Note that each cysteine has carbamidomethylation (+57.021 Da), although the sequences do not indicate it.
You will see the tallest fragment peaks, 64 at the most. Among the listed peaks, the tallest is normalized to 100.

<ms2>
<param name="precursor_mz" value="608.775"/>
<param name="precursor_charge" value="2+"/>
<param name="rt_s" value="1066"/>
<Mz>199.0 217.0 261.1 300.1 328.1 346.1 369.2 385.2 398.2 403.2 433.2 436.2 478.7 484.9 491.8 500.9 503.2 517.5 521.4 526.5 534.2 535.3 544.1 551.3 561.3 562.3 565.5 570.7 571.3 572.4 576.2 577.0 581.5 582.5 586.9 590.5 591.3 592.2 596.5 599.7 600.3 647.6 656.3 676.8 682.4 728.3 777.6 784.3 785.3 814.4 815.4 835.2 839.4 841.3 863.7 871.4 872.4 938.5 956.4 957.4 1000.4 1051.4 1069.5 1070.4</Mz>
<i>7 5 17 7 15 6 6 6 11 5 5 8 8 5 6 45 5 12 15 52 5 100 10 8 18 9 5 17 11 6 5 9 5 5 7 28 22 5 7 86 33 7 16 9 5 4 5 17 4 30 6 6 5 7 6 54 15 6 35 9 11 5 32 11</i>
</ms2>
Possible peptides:
1. DTEGPRQGDLE (firm)
Modifications: none; Calculated monoisotopic mass: 1215.5368 Da; Matched intensity: 64%; Backbone bonds with an ion: 9 of 10; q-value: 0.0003
Ions assigned:
199.0,b2-H2O+
217.0,b2+
261.1,y2+
328.1,b3-H2O+
346.1,b3+
385.2,b4-H2O+
403.2,b4+
433.2,y4+
436.2,y8++
478.7,b9++
500.9,y9++
535.3,b10++
544.1,y5-NH3+
551.3,y10++
561.3,y5+
599.7,precursor-H2O++
656.3,b6+
784.3,b7+
785.3,b7+ isotope
814.4,y7+
815.4,y7+ isotope
841.3,b8+
871.4,y8+
872.4,y8+ isotope
938.5,b9-H2O+
956.4,b9+
957.4,b9+ isotope
1000.4,y9+
1051.4,b10-H2O+
1069.5,b10+
1070.4,b10+ isotope

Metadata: Experimental condition: run type: standard; material: synthetic tryptic peptide pool. How were the spectra acquired? On Orbitrap Fusion ETD, using CID. Fragment masses are of low resolution, good to about 0.5 m/z. Origin: chemical peptide synthesis.